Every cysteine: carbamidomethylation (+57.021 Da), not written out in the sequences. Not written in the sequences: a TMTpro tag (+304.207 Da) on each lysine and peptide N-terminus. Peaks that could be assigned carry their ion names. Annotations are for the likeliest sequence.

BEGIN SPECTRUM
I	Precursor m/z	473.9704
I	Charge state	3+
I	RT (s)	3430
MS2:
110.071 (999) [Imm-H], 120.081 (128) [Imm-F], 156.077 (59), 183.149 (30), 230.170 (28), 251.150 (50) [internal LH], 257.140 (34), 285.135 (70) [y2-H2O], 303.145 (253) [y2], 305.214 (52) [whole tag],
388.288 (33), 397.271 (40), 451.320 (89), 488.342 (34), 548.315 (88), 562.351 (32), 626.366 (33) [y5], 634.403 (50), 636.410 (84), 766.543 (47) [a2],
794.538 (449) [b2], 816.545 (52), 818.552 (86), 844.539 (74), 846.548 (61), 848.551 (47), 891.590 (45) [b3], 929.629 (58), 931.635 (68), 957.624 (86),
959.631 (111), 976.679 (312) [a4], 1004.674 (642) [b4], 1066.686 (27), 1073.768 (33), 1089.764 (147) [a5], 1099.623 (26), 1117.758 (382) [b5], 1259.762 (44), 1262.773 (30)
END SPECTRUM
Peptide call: GKPILHF (confidence 0.85)
Mods: only the fixed ones; Error: -0.1 ppm; Intensity explained: 72%; Backbone bonds with an ion: 4 of 6; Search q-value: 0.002; Measured neutral mass: 1418.889 Da; Peptide ends: one end was not made by the enzyme; Order not shown by the fragments: G1-K2, H6-F7

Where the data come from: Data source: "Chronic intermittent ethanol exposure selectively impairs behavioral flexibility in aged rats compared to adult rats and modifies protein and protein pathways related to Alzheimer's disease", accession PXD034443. The specimen is from Rattus norvegicus. Sample details: material: hippocampus; time: aged (70 weeks old at start); tmt mix: ethanol gavage and water gavage rats; fraction: 19. enzyme=trypsin. Recorded on Q Exactive HF.